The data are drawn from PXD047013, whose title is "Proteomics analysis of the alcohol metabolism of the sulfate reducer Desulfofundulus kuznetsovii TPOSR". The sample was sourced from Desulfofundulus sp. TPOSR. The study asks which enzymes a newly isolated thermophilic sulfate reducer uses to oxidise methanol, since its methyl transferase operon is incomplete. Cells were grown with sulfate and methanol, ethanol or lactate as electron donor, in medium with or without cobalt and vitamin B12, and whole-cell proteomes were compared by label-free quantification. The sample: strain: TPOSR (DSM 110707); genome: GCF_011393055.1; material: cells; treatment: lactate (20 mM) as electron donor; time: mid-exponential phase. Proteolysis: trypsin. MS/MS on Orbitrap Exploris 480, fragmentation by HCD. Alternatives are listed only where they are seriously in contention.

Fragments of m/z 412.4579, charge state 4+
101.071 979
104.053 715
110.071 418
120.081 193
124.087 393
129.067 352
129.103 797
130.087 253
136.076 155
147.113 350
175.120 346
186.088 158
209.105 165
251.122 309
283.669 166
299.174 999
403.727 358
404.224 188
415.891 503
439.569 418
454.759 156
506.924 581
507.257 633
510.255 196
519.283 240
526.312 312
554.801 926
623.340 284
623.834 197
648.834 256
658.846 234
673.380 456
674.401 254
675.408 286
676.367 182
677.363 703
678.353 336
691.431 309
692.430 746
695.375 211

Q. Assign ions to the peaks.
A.
101.071  a(2)
104.053  immonium M
110.071  immonium H
120.081  immonium F
129.067  b(2)
175.120  y(1)
209.105  int(AH)
415.891  y(10)^3
439.569  y(11)^3
454.759  y(7)^2
506.924  y(13)^3
507.257  y(13)^3+i
519.283  y(8)^2
554.801  y(9)^2
623.340  y(10)^2
658.846  y(11)^2

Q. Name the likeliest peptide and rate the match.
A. GASDAHAEFMSLVRR - 0.99

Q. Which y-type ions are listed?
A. y1, y7, y8, y9, y10, y11 and y13.

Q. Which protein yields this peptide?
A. M18 family aminopeptidase (SAMN02745219_00808, A0A1M6D3I5, Desulfofundulus thermosubterraneus), residues 379 to 393.